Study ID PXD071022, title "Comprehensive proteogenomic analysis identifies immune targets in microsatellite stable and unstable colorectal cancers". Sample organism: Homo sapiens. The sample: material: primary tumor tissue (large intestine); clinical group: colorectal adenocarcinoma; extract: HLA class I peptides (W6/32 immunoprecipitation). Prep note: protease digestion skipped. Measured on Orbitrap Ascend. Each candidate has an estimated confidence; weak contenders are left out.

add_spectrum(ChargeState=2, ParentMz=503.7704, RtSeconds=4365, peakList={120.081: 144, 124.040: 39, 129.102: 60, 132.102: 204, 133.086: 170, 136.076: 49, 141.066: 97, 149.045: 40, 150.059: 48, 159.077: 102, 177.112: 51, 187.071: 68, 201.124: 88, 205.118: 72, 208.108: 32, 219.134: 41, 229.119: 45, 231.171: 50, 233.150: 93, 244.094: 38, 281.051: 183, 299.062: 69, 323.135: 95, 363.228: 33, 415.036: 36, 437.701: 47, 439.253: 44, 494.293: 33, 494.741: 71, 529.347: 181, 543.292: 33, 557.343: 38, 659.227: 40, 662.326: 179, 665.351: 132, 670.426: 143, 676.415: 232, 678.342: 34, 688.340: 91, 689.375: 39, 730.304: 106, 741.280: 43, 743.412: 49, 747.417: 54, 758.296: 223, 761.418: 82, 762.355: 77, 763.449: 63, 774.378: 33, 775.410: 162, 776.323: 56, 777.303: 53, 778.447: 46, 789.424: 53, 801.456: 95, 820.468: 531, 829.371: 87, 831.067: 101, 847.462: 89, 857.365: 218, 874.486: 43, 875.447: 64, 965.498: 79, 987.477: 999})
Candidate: GEGSFGRALL 0.99
Mods: none | Calculated mass: 1005.5243 Da | Matched intensity: 25% | Bond coverage: 6 of 9 | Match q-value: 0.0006 | Protein match: Serine/threonine-protein kinase Nek3 (NEK3, P51956) | Residues: 11-20 | Protein's organism: Homo sapiens | Residues the ladder does not order: G1-E2, G6-A8
Explained peaks:
F immonium 120.081
y1 132.102
a2 159.077
b2 187.071
b3 244.094
y5 529.347
y6 676.415
b8 762.355
y7 763.449
y8 820.468
b9 875.447